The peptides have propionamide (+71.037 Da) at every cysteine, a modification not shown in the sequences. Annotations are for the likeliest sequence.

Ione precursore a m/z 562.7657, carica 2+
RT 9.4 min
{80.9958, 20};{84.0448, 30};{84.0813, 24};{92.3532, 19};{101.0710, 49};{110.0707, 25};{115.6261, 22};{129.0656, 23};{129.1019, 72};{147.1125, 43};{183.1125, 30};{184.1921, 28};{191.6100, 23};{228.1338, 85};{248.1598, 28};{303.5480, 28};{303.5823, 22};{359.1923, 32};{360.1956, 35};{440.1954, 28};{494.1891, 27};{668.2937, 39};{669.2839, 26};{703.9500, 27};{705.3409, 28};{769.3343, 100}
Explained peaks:
147.1125,y1 +K
248.1598,y2 +T
668.2937,y6
769.3343,y7 +T
129.0656,b2 +GA
228.1338,b3 +V
129.1019,y1-H2O
705.3409,y7-CH4SO
440.1954,y8-H2O 2+
101.0710,a2
84.0448,immonium Q-NH3
84.0813,immonium K-NH3
Top candidate: GAVQTGM[+15.9949]DTTK
Conf.: almost certain
Modifications: oxidation on M7
Monoisotopic mass: 1123.5179 Da
Mass error: -1.0 ppm
Explained intensity: 60%
Cleavages seen: 6 of 10
Taxon: Bos taurus
Precursor neutral mass: 1123.517 Da
Stretches of unproven order: G1-A2, G6-T9

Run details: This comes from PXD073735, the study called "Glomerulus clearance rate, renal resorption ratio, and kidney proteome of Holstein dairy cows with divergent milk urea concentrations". Species of origin: Bos taurus. The sample: strain: German Holstein; material: kidney cortex and medulla; medium: total mixed ration, 15% crude protein. The protease here was trypsin. Instrument used: Q Exactive HF.